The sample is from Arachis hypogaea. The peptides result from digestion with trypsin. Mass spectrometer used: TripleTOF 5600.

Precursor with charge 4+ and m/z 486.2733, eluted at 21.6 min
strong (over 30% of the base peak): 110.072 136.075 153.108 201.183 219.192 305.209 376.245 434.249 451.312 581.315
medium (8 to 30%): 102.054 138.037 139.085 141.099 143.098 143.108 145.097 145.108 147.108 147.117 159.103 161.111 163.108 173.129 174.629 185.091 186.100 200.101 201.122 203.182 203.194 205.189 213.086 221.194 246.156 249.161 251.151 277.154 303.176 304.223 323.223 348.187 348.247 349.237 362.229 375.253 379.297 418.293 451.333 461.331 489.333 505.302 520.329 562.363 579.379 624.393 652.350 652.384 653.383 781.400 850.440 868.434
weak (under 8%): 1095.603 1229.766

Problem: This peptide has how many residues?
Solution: Length: 12 residues.

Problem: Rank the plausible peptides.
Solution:
#1 [+304.2054]-EFAESLAPDVQK[+304.2054] | very strong

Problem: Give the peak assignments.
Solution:
ion	m/z
y1	451.312
y2	579.379
b1	434.249
b2	581.315
b3	652.350
b4	781.400
b5	868.434
E immonium	102.054
cleaved tag	305.209

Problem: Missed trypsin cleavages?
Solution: None were missed.

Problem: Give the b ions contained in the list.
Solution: b1, b2, b3, b4 and b5.

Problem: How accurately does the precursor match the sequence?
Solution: With a calculated m/z of 486.2740, the error comes to -1.4 ppm.